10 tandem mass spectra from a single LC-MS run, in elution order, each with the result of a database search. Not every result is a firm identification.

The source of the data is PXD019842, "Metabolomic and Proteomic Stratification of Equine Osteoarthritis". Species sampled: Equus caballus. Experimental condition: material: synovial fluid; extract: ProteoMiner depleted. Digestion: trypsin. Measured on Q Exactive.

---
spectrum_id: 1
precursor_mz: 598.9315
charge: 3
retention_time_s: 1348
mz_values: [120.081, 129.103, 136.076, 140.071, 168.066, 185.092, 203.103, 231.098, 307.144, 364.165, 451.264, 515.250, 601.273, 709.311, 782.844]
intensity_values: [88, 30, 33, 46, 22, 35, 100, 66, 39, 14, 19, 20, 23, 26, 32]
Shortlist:
- TEFSEGDNHDRTVC[Carbamidomethyl]K (fairly high, 90%)
Monoisotopic mass: 1793.7639 Da | Bonds covered: 5 of 14 | Precursor neutral mass: 1793.773 Da
Ion assignments: 120.081 = immonium F | 129.103 = y1-18 | 203.103 = a2 | 231.098 = b2 | 307.144 = y2 | 515.250 = y8^2+ | 601.273 = y10^2+ | 709.311 = y12^2+ | 782.844 = y13^2+

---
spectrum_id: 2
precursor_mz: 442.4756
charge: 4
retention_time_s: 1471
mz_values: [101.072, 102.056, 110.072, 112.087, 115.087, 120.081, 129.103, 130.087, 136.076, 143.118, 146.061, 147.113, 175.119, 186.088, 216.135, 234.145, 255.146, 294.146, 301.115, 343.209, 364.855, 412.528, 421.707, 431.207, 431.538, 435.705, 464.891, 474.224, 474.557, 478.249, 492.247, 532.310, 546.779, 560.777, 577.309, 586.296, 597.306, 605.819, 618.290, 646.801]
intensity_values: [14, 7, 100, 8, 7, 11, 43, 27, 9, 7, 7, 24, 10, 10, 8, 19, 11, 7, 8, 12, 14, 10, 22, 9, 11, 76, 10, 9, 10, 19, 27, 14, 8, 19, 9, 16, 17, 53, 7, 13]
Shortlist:
- RC[Carbamidomethyl]RNPGELHN[Deamidated]GQISK (high, 99%)
Monoisotopic mass: 1765.8642 Da | Bonds covered: 9 of 14 | Precursor neutral mass: 1765.873 Da
Ion assignments: 101.072 = immonium Q | 102.056 = immonium E | 110.072 = immonium H | 112.087 = immonium R-17 | 129.103 = y1-18 | 130.087 = y1-17 | 147.113 = y1 | 186.088 = GQ internal | 216.135 = y2-18 | 234.145 = y2 | 294.146 = b4^2+ | 301.115 = N[Deamidated]GQ internal | 412.528 = b10^3+ | 431.538 = b11^3+ | 435.705 = b7^2+ | 474.224 = b12^3+ | 474.557 = b12^3+ M+1 | 492.247 = b8^2+ | 532.310 = y5 | 560.777 = b9^2+ | 618.290 = b10^2+ | 646.801 = b11^2+

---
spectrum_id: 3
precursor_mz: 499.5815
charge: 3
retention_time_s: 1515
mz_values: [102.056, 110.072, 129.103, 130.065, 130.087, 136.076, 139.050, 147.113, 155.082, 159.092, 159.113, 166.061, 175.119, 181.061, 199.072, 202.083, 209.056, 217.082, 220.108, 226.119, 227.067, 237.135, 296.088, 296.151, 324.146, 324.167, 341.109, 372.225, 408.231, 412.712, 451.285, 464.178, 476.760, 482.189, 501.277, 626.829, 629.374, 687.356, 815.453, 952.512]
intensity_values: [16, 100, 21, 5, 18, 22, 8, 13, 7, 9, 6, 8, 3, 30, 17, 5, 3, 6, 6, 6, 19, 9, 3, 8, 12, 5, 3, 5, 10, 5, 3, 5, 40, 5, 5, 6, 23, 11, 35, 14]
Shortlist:
- EDNSVHWTRPQK (high, 99%)
Monoisotopic mass: 1495.7168 Da | Bonds covered: 6 of 11 | Precursor neutral mass: 1495.723 Da
Ion assignments: 102.056 = a1 | 110.072 = immonium H | 129.103 = y1-18 | 130.087 = y1-17 | 147.113 = y1 | 159.092 = immonium W | 202.083 = NS internal | 217.082 = a2 | 226.119 = PQ internal | 227.067 = b2-18 | 237.135 = VH internal | 296.151 = HW-28 internal | 324.146 = HW internal | 324.167 = SVH internal | 341.109 = b3-18 | 372.225 = y3 | 408.231 = y6^2+ | 476.760 = y7^2+ | 626.829 = y10^2+ | 629.374 = y5 | 815.453 = y6 | 952.512 = y7

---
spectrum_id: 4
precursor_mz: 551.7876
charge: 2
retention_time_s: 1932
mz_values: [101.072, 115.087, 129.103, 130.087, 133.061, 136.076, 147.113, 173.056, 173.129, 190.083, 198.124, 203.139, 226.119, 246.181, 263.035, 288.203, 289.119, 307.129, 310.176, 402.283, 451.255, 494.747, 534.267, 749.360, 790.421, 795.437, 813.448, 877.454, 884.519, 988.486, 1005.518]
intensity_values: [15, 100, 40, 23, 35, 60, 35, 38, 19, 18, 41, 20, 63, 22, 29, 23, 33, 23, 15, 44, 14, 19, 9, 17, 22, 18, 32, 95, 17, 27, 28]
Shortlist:
- PQSSWDRVK (high, 99%)
Monoisotopic mass: 1101.5567 Da | Bonds covered: 6 of 8 | Precursor neutral mass: 1101.561 Da
Ion assignments: 101.072 = immonium Q | 129.103 = y1-18 | 130.087 = y1-17 | 147.113 = y1 | 198.124 = a2 | 226.119 = b2 | 246.181 = y2 | 402.283 = y3 | 494.747 = y8-17^2+ | 790.421 = y6 | 877.454 = y7 | 988.486 = y8-17 | 1005.518 = y8

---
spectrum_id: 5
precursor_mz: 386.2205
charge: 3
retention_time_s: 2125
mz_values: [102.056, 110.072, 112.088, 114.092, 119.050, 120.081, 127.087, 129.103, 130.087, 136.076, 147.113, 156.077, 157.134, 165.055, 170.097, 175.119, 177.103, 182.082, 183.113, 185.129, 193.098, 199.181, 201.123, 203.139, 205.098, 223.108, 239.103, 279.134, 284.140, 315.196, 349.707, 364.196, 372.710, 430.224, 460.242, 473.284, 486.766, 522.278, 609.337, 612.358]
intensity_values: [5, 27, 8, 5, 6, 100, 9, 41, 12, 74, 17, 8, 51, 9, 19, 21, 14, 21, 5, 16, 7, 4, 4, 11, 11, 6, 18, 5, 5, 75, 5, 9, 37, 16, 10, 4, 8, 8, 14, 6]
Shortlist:
- LALDN[Deamidated]GGLARR (high, 99%)
Monoisotopic mass: 1155.6360 Da | Bonds covered: 5 of 10 | Precursor neutral mass: 1155.640 Da
Ion assignments: 112.088 = immonium R-17 | 157.134 = a2 | 175.119 = y1 | 185.129 = b2 | 315.196 = y6^2+ | 364.196 = y7-17^2+ | 372.710 = y7^2+ | 430.224 = y8^2+ | 486.766 = y9^2+ | 612.358 = y6-17

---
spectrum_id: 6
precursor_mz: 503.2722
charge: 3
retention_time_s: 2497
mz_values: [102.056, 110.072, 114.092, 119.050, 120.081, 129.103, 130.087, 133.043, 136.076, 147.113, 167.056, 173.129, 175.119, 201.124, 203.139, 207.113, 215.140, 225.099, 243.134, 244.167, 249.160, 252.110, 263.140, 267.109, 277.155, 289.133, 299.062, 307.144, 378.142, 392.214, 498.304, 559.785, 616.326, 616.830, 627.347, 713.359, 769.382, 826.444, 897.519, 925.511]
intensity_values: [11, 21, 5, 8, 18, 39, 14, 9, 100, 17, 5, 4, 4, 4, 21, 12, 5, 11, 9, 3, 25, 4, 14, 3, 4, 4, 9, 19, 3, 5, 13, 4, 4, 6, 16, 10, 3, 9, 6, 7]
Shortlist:
- YLIRGAE[Carbamidomethyl]EIVC[Carbamidomethyl]K (very low, 20%)
- YLIRGAEE[Carbamidomethyl]IVC[Carbamidomethyl]K (very low, 20%)
These differ only in where the modification sits.
Precursor neutral mass: 1506.795 Da
Ion assignments (first sequence): 102.056 = immonium E | 129.103 = y1-18 | 130.087 = y1-17 | 133.043 = immonium C(cam) | 136.076 = immonium Y | 147.113 = y1 | 249.160 = a2 | 277.155 = b2 | 289.133 = y2-18 | 307.144 = y2 | 559.785 = y9^2+ | 616.326 = y10^2+

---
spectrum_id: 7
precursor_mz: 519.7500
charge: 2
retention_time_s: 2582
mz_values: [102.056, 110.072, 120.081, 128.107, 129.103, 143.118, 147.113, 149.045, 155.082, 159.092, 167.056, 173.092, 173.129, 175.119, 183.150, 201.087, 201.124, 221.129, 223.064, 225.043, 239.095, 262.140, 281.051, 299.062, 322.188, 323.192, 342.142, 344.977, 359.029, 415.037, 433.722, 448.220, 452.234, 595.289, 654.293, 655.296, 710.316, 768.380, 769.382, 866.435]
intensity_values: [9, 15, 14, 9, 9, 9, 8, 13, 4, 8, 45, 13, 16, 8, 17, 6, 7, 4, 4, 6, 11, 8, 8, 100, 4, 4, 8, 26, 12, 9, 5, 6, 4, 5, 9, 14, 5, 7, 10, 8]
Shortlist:
- VTQDFWDK (fairly high, 95%)
Monoisotopic mass: 1037.4818 Da | Bonds covered: 6 of 7 | Precursor neutral mass: 1037.485 Da
Ion assignments: 120.081 = immonium F | 129.103 = y1-18 | 147.113 = y1 | 159.092 = immonium W | 173.129 = a2 | 201.124 = b2 | 262.140 = y2 | 448.220 = y3 | 595.289 = y4 | 710.316 = y5

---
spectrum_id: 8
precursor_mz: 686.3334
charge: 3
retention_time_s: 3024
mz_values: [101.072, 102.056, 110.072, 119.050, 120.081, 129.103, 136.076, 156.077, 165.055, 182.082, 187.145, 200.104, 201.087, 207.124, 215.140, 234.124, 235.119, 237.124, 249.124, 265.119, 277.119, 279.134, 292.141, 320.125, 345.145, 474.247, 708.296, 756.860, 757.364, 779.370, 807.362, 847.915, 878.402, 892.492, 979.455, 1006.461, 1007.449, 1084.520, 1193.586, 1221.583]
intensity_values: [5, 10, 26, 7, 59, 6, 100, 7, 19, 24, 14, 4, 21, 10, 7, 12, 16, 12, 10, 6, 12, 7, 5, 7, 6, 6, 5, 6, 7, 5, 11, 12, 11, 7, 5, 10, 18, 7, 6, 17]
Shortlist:
- NFASRPYTFHPHGVTYY (low, 55%)
Precursor neutral mass: 2055.978 Da
Ion assignments: 110.072 = immonium H | 120.081 = immonium F | 136.076 = immonium Y | 182.082 = y1 | 207.124 = HP-28 internal | 234.124 = a2 | 235.119 = HP internal | 237.124 = YT-28 internal | 249.124 = TF internal | 265.119 = YT internal | 292.141 = PHG internal | 345.145 = y2 | 756.860 = b13^2+ | 757.364 = b13^2+ M+1 | 847.915 = b15-18^2+ | 1084.520 = b9 | 1193.586 = a10 | 1221.583 = b10

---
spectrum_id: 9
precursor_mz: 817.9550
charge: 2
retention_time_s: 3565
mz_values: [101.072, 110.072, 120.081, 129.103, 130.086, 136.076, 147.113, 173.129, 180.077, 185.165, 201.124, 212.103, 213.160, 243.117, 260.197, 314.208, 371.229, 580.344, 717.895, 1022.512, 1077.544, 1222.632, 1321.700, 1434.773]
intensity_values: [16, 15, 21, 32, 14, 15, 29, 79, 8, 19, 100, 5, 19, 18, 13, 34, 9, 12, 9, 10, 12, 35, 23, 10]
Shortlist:
- TVIVSIETPDGIQIK with a sodium ion in place of a proton (+21.982 Da) (unlocalised) (fairly high, 90%)
Precursor neutral mass: 1633.895 Da
Ion assignments: 101.072 = immonium Q | 129.103 = y1-18 | 130.086 = y1-17 | 147.113 = y1 | 173.129 = a2 | 185.165 = VI-28 internal | 201.124 = b2 | 213.160 = VI internal | 260.197 = y2 | 314.208 = b3 | 371.229 = y3-17 | 717.895 = y13^2+ | 1022.512 = y9 | 1077.544 = b10 | 1222.632 = y11 | 1321.700 = y12 | 1434.773 = y13

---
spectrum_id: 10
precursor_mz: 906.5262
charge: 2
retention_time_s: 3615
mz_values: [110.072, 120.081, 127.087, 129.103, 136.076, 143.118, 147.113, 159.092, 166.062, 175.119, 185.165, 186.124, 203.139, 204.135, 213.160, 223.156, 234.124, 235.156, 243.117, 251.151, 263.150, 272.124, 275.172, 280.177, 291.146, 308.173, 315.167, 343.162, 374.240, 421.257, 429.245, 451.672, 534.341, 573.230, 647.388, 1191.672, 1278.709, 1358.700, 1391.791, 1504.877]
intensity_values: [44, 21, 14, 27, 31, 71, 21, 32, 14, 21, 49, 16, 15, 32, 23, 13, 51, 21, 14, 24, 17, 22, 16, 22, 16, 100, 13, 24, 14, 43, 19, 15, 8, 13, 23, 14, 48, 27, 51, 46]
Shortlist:
- IH[Carbamidomethyl]LISTQTTIPYVLR (very low, 35%)
- [Carbamidomethyl]-IHLISTQTTIPYVLR (very low, 5%)
These differ only in where the modification sits.
Precursor neutral mass: 1811.038 Da
Ion assignments (first sequence): 110.072 = immonium H | 136.076 = immonium Y | 175.119 = y1 | 185.165 = VL-28 internal | 213.160 = VL internal | 280.177 = a2 | 308.173 = b2 | 421.257 = b3 | 534.341 = b4 | 647.388 = y5 | 1191.672 = y10 | 1278.709 = y11 | 1391.791 = y12 | 1504.877 = y13